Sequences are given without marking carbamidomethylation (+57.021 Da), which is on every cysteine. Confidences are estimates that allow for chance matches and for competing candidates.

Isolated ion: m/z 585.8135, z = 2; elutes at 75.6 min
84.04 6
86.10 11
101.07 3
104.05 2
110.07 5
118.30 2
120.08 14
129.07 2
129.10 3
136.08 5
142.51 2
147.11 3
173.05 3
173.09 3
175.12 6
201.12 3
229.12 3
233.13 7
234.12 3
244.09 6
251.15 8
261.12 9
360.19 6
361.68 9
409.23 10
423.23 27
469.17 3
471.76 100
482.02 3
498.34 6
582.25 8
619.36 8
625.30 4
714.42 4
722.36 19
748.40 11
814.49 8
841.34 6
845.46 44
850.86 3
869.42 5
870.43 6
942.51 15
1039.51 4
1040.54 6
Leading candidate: LDPPEMSLLR, almost certain, 99%
Mods: none
Error: +0.9 ppm
Matched intensity: 49%
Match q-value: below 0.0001
Peak assignments: immonium E-H2O at 84.04, immonium L/I at 86.10, immonium M at 104.05, y1+ at 175.12, a2+ at 201.12, b2+ at 229.12, y8++ at 471.76, y5+ at 619.36, y6+ at 748.40, y7+ at 845.46, y8+ at 942.51
Probably mixed in: IHSEDMQPYVVGLFPTDHPR (4+), giving b2+ at 251.15, y3+ at 409.23, b5+ at 582.25, y5+ at 625.30, y6+ at 722.36

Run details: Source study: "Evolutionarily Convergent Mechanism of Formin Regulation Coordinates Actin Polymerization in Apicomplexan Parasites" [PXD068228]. Sample from Toxoplasma gondii ME49. Conditions of this sample: strain: ME49; extract: in-gel tryptic digest. The peptides result from digestion with trypsin. Spectra from Orbitrap Eclipse.